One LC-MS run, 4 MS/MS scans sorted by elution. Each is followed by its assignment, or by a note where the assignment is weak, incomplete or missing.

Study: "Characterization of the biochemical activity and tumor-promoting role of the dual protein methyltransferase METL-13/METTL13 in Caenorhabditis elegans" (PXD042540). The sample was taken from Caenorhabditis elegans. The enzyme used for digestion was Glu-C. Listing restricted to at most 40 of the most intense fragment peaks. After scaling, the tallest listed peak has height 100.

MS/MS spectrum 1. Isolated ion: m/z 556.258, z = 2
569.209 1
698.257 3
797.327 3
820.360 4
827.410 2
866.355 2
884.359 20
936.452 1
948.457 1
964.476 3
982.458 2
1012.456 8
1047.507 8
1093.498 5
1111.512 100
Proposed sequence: VKSVEM[+15.9949]HHE
Confidence: secure
Fragment matches:
569.209 1 y4
698.257 3 y5
797.327 3 y6
820.360 4 y7-CH4SO
827.410 2 b7
866.355 2 y7-H2O
884.359 20 y7
936.452 1 unassigned
948.457 1 y8-CH4SO
964.476 3 b8
982.458 2 unassigned
1012.456 8 y8
1047.507 8 unassigned
1093.498 5 unassigned
1111.512 100 unassigned

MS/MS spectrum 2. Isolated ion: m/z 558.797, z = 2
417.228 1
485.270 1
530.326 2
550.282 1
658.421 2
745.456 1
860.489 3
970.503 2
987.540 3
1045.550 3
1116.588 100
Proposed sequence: AGQDSKILRE
Confidence: probable
Fragment matches:
417.228 1 unassigned
485.270 1 b9^2+
530.326 2 y4
550.282 1 parent-NH3^2+
658.421 2 y5
745.456 1 y6
860.489 3 y7
970.503 2 unassigned
987.540 3 unassigned
1045.550 3 y9
1116.588 100 parent

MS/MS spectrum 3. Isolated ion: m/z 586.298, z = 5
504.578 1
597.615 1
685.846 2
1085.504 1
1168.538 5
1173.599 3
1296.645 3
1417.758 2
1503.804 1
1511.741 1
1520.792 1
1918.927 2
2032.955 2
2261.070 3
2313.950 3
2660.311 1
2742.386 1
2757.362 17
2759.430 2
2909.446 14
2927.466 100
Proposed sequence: GIVRLQAGTNKYDSQKGMTGFGTGRRE
Confidence: uncertain
Fragment matches:
504.578 1 y14^3+
597.615 1 unassigned
685.846 2 unassigned
1085.504 1 unassigned
1168.538 5 y11
1173.599 3 unassigned
1296.645 3 y12
1417.758 2 unassigned
1503.804 1 b14
1511.741 1 y14
1520.792 1 unassigned
1918.927 2 unassigned
2032.955 2 unassigned
2261.070 3 y21
2313.950 3 unassigned
2660.311 1 unassigned
2742.386 1 unassigned
2757.362 17 y25
2759.430 2 unassigned
2909.446 14 unassigned
2927.466 100 parent

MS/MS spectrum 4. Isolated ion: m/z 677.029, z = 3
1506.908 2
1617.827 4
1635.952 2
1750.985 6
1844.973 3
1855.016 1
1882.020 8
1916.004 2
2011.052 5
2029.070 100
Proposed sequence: LANLGVKARDGKLAVEDME
Confidence: probable
Fragment matches:
1506.908 2 b15
1617.827 4 y15
1635.952 2 b16
1750.985 6 b17
1844.973 3 y17
1855.016 1 unassigned
1882.020 8 b18
1916.004 2 y18
2011.052 5 unassigned
2029.070 100 parent